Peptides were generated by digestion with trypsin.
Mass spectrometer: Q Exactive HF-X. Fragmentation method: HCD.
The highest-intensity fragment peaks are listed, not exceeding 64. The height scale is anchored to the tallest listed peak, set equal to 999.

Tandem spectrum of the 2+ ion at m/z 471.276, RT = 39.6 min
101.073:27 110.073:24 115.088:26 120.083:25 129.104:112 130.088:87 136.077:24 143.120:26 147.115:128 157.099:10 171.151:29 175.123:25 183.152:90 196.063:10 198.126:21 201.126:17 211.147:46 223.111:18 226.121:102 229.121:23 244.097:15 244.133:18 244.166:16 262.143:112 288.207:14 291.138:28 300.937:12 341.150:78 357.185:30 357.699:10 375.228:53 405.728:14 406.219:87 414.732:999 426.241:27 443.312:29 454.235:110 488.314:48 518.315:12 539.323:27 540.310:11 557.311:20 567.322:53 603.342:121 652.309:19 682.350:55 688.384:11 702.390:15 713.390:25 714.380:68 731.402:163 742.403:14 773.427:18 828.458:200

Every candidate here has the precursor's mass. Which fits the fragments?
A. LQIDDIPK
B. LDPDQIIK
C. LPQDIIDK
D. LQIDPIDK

The answer is C. A count of matched b and y ions gives 4 for A, 5 for B, 11 for C and 6 for D.

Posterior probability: 99%
Ion assignments: 147.12 y1 +K, 262.14 y2 +D, 375.23 y3 +I, 488.31 y4 +I, 603.34 y5 +D, 731.40 y6 +Q, 828.46 y7 +P, 414.73 y7^2, 211.15 b2 +LP, 454.24 b4 +QD, 567.32 b5 +I, 129.10 y1-H2O, 130.09 y1-NH3, 244.13 y2-H2O, 713.39 y6-H2O, 714.38 y6-NH3, 405.73 y7-H2O^2, 406.22 y7-NH3^2, 183.15 a2, 426.24 a4, 539.32 a5, 198.13 internal-PQ-CO, 201.13 internal-DI-CO, 226.12 internal-PQ, 229.12 internal-DI, 244.10 internal-QD, 341.15 internal-PQD, 682.35 internal-PQDIID, 101.07 Q immonium